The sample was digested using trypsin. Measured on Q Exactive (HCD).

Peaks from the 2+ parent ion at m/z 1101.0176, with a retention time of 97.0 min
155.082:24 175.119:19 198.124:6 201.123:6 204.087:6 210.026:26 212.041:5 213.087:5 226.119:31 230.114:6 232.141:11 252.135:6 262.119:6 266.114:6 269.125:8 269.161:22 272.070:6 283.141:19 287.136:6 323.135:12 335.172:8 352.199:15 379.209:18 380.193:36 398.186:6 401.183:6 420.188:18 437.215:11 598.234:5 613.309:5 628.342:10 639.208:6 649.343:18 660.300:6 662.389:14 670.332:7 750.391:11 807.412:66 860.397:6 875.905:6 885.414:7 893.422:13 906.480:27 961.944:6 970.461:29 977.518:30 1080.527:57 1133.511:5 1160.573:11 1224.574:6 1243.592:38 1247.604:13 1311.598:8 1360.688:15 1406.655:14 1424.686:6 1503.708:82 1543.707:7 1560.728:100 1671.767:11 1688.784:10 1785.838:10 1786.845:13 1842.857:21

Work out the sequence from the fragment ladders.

The precursor, m/z 1101.0176 with charge state 2+, has neutral mass 2200.021 Da.

For the y series, read from the C-terminus and start from water plus a proton (19.018):
y1 175.119: +156.101 = R
y2 232.141: +57.022 = G
y3 379.209: +147.068 = F
y 649.343: +270.134 = maybe N + R; order not shown
y 750.391: +101.048 = T
y 807.412: +57.021 = G
y 906.480: +99.068 = V
y 977.518: +71.038 = A
y 1080.527: +103.009 = C
y 1243.592: +163.065 = Y
y 1406.655: +163.063 = Y
y 1503.708: +97.053 = P
y 1560.728: +57.020 = G
y 1688.784: +128.056 = Q
y 1785.838: +97.054 = P
y 1842.857: +57.019 = G
What remains between the final y ion and the whole peptide (MH+)? 358.17 = a stretch that the mass alone does not identify

That gives [gap 358.17]GPQGPYYCAVGT[gap 270.134]FGR; these steps do not settle the rest.

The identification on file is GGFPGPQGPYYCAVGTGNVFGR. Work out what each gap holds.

Gap 358.17 -> GGFP (358.164)
Gap 270.134 -> GNV (270.133)
Total: 2200.016 Da calculated, 2200.021 Da from the precursor.

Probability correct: 99%
Ion assignments: 1560.728 y15, 1503.708 y14, 807.412 y8, 1080.527 y11, 1243.592 y12, 380.193 int. PGPQ, 226.119 int. PQ, 977.518 y10, 970.461 y19(2+), 906.480 y9, 155.082 int. PG, 1842.857 y18, 175.119 y1, 283.141 int. GPQ, 379.209 y3, 649.343 y6, 1406.655 y13, 893.422 y17(2+), 1786.845 y17 iso1, 1671.767 y16-NH3, 232.141 y2, 750.391 y7, 437.215 int. PGPQG, 1688.784 y16, 1785.838 y17, 1543.707 y15-NH3, 262.119 b3, 198.124 int. PQ-CO, 961.944 y19-NH3(2+), 252.135 int. PGP, 398.186 b5-H2O, 598.234 int. PYYCA